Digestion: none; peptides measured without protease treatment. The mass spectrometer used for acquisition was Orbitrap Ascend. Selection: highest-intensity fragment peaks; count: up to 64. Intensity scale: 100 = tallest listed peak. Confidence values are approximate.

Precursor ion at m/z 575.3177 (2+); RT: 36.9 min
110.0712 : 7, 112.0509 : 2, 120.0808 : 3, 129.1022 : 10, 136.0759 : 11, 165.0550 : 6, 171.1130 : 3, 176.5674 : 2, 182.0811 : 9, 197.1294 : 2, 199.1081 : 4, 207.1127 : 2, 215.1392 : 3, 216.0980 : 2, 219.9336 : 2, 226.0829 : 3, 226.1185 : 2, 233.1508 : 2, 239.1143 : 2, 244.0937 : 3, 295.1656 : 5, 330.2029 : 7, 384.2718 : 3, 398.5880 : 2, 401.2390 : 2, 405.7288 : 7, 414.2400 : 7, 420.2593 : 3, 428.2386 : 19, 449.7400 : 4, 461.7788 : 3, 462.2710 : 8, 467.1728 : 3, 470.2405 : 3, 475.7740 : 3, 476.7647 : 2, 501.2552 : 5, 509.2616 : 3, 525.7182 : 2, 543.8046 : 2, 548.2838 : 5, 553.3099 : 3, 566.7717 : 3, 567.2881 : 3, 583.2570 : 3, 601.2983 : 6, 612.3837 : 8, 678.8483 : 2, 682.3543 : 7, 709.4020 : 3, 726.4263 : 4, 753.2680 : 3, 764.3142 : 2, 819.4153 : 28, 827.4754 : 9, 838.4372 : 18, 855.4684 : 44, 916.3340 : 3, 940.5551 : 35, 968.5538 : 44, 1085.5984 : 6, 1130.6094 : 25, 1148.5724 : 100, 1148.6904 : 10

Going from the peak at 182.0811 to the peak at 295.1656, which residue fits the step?
Difference 113.0845, in line with leucine or isoleucine (L/I) (residue mass 113.0841).

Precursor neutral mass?
Result 1148.621 Da; calc: (m/z − 1.00728) × 2.

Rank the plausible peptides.
RKVVENEIY
Confidence in the match: confident, 98%

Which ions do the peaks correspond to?
y1: 182.0811
y2: 295.1656
b3: 384.2718
b5: 612.3837
b6: 726.4263
b7: 855.4684
b7²⁺: 428.2386
b8: 968.5538
b6-NH3: 709.4020
b7-NH3: 838.4372
b8-H2O²⁺: 475.7740
a7: 827.4754
a8: 940.5551
Y immonium: 136.0759